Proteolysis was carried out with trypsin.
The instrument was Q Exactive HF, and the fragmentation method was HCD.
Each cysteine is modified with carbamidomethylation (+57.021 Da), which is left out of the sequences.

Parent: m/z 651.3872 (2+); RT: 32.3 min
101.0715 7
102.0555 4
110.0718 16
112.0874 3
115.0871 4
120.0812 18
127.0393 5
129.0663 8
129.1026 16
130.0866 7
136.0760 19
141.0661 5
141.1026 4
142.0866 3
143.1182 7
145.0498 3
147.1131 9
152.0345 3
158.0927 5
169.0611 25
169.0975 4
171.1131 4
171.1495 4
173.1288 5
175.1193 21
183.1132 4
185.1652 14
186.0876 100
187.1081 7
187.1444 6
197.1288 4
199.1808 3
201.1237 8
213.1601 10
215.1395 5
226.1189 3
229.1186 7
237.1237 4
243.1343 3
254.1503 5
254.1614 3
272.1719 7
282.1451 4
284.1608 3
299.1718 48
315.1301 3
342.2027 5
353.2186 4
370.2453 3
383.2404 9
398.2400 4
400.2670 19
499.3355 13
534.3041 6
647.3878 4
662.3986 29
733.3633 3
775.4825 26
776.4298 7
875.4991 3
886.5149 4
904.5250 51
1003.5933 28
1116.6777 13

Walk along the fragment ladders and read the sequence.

The precursor is at m/z 651.3872, its charge is 2+, and its neutral mass is 1300.760 Da.

y series, read from the C-terminus, starting from water plus a proton (19.018):
y1 147.1131: +128.0953 = K
y3 400.2670: +253.1539 = maybe P + R; order not shown
y4 499.3355: +99.0685 = V
y5 662.3986: +163.0631 = Y
y6 775.4825: +113.0839 = L/I
y7 904.5250: +129.0425 = E
y8 1003.5933: +99.0683 = V
y9 1116.6777: +113.0844 = L/I
From the end of the y ladder to the whole peptide (MH+): 185.09 = maybe A + N, or G + Q; order not shown

b ladder, read from the N-terminal end, beginning with a proton (1.007):
b2 186.0876: +185.0803 = maybe A + N, or G + Q; order not shown
b3 299.1718: +113.0842 = L/I
b4 398.2400: +99.0682 = V

So far the sequence reads [185.0803 Da]LVELYV[253.1539 Da]K, with masses in place of the unread parts. I and L are not distinguished.

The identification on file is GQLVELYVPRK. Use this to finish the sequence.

The gap of 185.0803 is GQ, calculated 185.080.
The gap of 253.1539 is PR, calculated 253.154.
Peptide mass: 1300.750 Da (calculated).

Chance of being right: 0.99
Peak labels:
ion	m/z
y1	147.1131
y3	400.2670
y4	499.3355
y5	662.3986
y6	775.4825
y7	904.5250
y8	1003.5933
y9	1116.6777
b2	186.0876
b3	299.1718
b4	398.2400
y1-18	129.1026
y1-17	130.0866
y3-17	383.2404
y7-18	886.5149
b2-17	169.0611
b3-17	282.1451
a2	158.0927
a4	370.2453
internal-LV-28	185.1652
internal-VP	197.1288
internal-VE-28	201.1237
internal-LV	213.1601
internal-EL-28	215.1395
internal-VE	229.1186
internal-EL	243.1343
internal-PR	254.1614
internal-LVE	342.2027
imm(Q)	101.0715
imm(E)	102.0555
imm(R-17)	112.0874
imm(Y)	136.0760